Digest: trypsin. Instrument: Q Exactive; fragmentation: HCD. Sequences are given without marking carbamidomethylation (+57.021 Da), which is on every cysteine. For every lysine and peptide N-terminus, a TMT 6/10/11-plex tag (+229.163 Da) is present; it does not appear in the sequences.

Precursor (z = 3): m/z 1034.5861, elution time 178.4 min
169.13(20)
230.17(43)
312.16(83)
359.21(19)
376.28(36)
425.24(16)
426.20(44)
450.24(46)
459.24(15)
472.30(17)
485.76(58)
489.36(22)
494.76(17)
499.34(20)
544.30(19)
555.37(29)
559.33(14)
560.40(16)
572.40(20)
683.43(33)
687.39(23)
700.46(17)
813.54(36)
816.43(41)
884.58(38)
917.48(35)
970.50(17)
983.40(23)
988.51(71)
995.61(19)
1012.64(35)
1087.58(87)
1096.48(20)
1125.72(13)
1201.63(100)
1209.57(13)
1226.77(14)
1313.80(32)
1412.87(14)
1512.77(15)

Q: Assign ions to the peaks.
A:
* 376.28 = y1
* 489.36 = y2
* 359.21 = b1
* 472.30 = b2
* 559.33 = b3
* 687.39 = b4
* 816.43 = b5
* 917.48 = b6
* 988.51 = b7
* 1087.58 = b8
* 1201.63 = b9
* 1512.77 = b12
* 572.40 = y3-CH4SO
* 700.46 = y4-CH4SO
* 813.54 = y5-CH4SO
* 884.58 = y6-CH4SO
* 1012.64 = y7-CH4SO
* 1125.72 = y8-CH4SO
* 1226.77 = y9-CH4SO
* 1313.80 = y10-CH4SO
* 1412.87 = y11-CH4SO
* 970.50 = b7-H2O
* 312.16 = internal PVD
* 425.24 = internal PVDI
* 426.20 = internal NPVD
* 230.17 = tag ion

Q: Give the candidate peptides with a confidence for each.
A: EISQETAVNPVDIVSTLQALQM[+15.9949]LK - high

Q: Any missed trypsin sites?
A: No.

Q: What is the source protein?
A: Histone acetyltransferase KAT7 (KAT7, O95251), residues 543 to 566.

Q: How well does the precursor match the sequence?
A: The expected m/z is 1034.5771, making the error +8.7 ppm.